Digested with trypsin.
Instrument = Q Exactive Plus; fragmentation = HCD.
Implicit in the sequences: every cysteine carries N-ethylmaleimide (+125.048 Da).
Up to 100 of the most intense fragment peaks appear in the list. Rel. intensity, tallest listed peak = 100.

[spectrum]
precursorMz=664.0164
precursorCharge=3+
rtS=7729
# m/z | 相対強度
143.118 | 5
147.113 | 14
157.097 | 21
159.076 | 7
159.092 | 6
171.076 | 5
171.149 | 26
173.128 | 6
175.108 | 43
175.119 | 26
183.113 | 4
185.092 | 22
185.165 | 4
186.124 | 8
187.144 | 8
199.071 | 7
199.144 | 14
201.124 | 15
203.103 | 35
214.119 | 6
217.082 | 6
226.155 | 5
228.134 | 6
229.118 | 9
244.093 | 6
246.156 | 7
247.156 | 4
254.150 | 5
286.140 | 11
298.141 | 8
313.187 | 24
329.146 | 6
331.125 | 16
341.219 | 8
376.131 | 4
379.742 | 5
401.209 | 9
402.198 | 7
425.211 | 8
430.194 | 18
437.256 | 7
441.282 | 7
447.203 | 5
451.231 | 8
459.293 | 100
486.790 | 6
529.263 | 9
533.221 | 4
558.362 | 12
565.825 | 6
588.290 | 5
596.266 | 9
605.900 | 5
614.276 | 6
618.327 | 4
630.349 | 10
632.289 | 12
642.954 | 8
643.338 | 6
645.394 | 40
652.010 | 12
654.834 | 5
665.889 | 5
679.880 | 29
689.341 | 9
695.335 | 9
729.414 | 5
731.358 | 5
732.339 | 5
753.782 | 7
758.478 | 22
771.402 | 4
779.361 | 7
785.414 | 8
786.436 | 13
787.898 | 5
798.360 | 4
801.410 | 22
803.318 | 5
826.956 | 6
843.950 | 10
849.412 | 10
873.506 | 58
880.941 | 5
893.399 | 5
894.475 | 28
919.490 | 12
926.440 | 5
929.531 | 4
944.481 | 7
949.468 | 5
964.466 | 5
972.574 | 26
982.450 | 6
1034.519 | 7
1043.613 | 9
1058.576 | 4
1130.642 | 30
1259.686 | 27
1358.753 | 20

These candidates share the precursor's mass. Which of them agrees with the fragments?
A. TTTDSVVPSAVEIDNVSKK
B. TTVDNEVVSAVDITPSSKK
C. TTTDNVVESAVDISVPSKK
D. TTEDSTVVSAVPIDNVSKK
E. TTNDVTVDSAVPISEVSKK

Candidate C, TTTDNVVESAVDISVPSKK. Ion matches (b and y): 6 for A, 4 for B, 25 for C, 3 for D and 9 for E.

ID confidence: 0.99
Assignments: 147.113 is y1 +K | 459.293 is y4 +PSK | 558.362 is y5 +V | 645.394 is y6 +S | 758.478 is y7 +I | 379.742 is y7++ | 873.506 is y8 +D | 437.256 is y8++ | 972.574 is y9 +V | 486.790 is y9++ | 1043.613 is y10 +A | 1130.642 is y11 +S | 565.825 is y11++ | 1259.686 is y12 +E | 630.349 is y12++ | 1358.753 is y13 +V | 679.880 is y13++ | 729.414 is y14++ +V | 786.436 is y15++ +N | 843.950 is y16++ +D | 894.475 is y17++ +T | 203.103 is b2 +TT | 533.221 is b5 +TDN | 632.289 is b6 +V | 731.358 is b7 +V | 441.282 is y4-H2O | 185.092 is b2-H2O | 286.140 is b3-H2O | 614.276 is b6-H2O | 175.108 is a2 | 159.076 is int(SA) | 171.149 is int(VV-CO) | 173.128 is int(IS-CO) | 183.113 is int(IS-H2O) | 186.124 is int(NV-CO) | 199.071 is int(TD-H2O) | 199.144 is int(VV) | 201.124 is int(IS) | 214.119 is int(NV) | 217.082 is int(TD) | 229.118 is int(VE) | 313.187 is int(NVV) | 329.146 is int(DNV) | 331.125 is int(TDN) | 430.194 is int(TDNV)